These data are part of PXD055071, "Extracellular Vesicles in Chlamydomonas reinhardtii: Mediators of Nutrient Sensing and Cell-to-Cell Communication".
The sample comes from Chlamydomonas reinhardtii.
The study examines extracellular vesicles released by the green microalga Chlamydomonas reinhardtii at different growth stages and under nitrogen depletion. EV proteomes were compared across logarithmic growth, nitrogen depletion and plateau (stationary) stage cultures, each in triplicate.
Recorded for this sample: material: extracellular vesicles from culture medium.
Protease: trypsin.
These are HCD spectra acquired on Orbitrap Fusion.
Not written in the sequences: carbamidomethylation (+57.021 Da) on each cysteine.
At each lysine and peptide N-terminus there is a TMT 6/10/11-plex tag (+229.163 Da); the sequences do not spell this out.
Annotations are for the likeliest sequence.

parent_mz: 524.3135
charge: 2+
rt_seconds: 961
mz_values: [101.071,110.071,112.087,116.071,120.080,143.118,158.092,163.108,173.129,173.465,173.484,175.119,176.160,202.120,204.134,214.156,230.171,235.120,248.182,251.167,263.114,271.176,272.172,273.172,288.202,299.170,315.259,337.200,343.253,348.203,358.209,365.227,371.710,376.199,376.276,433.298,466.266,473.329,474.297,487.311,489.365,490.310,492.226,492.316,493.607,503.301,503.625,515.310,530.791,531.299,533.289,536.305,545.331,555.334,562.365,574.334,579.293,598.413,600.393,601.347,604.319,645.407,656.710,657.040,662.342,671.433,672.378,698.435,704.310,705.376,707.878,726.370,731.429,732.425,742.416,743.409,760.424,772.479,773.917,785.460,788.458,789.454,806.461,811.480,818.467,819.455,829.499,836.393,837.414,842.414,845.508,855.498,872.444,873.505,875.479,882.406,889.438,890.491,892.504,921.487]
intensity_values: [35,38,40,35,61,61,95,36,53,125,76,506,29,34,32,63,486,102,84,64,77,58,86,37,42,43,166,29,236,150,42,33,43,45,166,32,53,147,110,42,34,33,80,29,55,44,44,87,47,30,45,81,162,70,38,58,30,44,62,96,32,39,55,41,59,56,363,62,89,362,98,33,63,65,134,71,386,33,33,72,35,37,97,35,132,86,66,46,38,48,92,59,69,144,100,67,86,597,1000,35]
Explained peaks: {"imm Q": 101.07, "imm R-NH3": 112.09, "y1-NH3": 158.09, "y1": 175.12, "whole tag": 230.17, "y2-NH3": 271.18, "y2": 288.20, "a1": 315.26, "b1": 343.25, "y3-NH3": 358.21, "b2": 474.30, "y4": 503.30, "p-H2O^2": 515.31, "b3": 545.33, "y5": 574.33, "y6": 705.38, "a5": 732.43, "b5-H2O": 742.42, "b5-NH3": 743.41, "b5": 760.42, "a6": 845.51, "b6-H2O": 855.50, "b6": 873.51}
Possible peptides:
1. IMAQSLR - probable
Elemental formula: C42[13C]4H83N12[15N]O12S
Monoisotopic mass: 1046.6109 Da
Precursor error: +1.4 ppm
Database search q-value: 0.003
Organism: Chlamydomonas reinhardtii
Precursor neutral mass: 1046.612 Da